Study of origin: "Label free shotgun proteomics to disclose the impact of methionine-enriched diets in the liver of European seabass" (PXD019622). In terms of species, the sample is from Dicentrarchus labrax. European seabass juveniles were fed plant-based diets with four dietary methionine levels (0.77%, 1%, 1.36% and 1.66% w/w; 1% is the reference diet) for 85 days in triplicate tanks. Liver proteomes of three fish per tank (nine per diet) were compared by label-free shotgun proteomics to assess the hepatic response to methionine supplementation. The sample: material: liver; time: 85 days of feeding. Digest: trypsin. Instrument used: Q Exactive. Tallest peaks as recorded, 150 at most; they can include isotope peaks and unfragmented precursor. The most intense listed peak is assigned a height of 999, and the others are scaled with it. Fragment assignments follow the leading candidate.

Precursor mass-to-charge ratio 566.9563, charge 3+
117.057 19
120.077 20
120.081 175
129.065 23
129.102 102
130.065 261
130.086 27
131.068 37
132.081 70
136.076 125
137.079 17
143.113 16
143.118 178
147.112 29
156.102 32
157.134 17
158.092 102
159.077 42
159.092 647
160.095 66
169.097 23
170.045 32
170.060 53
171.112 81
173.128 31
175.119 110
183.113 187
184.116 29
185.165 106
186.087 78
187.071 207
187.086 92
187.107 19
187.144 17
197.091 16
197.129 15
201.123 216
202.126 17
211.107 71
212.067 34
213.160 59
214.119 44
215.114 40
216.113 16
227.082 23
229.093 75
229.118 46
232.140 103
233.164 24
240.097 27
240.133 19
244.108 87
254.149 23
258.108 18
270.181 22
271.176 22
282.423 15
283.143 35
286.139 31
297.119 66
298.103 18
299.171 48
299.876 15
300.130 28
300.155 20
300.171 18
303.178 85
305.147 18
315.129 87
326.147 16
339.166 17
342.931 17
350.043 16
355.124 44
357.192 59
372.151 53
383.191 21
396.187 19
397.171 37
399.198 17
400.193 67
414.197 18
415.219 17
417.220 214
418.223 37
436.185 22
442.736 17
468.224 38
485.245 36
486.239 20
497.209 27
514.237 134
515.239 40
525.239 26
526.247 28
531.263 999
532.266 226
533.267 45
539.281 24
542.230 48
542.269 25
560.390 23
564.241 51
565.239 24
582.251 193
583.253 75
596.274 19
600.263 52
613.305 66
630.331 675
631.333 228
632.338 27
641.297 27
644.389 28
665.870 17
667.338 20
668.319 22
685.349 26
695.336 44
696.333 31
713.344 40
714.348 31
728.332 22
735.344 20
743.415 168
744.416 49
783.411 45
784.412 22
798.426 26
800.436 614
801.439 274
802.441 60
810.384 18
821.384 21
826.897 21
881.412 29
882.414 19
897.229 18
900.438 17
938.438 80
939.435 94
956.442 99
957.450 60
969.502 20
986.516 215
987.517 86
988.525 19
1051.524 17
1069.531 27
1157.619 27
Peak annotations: y5 = 531.263 | y6 = 630.331 | immonium W = 159.092 | y8 = 800.436 | y8 iso1 = 801.439 | y6 iso1 = 631.333 | y5 iso1 = 532.266 | a2 = 201.123 | y9 = 986.516 | y4 = 417.220 | int. GE = 187.071 | b6-18 = 582.251 | int. GL-28 = 143.118 | y7 = 743.415 | y5-17 = 514.237 | y1 = 175.119 | int. LV-28 = 185.165 | y2 = 232.140 | y1-17 = 158.092 | b9 = 956.442 | b9-18 iso1 = 939.435 | int. WG = 244.108 | int. GEQ = 315.129 | y9 iso1 = 987.517 | y3 = 303.178 | int. GL = 171.112 | b9-18 = 938.438 | int. QG = 186.087 | b6-18 iso1 = 583.253 | int. NN = 229.093 | b2-18 = 211.107 | y4-17 = 400.193 | immonium W iso1 = 160.095 | y6-17 = 613.305 | int. GEQ-18 = 297.119 | b9 iso1 = 957.450 | y8 iso2 = 802.441 | int. LV = 213.160 | int. GLW = 357.192 | int. GEQG = 372.151 | b6 = 600.263 | y7 iso1 = 744.416 | int. QGL = 299.171 | b2 = 229.118 | y5 iso2 = 533.267 | y8-17 = 783.411 | b7-18 = 695.336 | int. VN = 214.119 | int. GE-28 = 159.077 | y2-17 = 215.114 | b7 = 713.344 | y5-17 iso1 = 515.239 | b4-18 = 397.171 | y4 iso1 = 418.223 | y9-17(2+) = 485.245 | b3 = 286.139 | b7-18 iso1 = 696.333 | b7 iso1 = 714.348 | b8-18 = 881.412 | int. NNA = 300.130 | int. EQ-18 = 240.097 | b10 = 1069.531 | y6 iso2 = 632.338 | a7 = 685.349 | int. AG = 129.065 | y8-17 iso1 = 784.412 | int. GLV = 270.181 | b8-18 iso1 = 882.414 | y9 iso2 = 988.525 | int. VGEQ = 414.197 | int. LW = 300.171 | int. EQ = 258.108 | int. VNNA = 399.198 | a2 iso1 = 202.126 | b10-18 = 1051.524 | int. WG-28 = 216.113
Best hit: EVGEQGLWGLVNNAGR
P(correct): 0.99
Modified residues: none; Molecular formula: C73H115N23O24; Monoisotopic mass: 1697.8485 Da; Error: -0.9 ppm; Taxon: Dicentrarchus labrax; Neutral mass: 1697.847 Da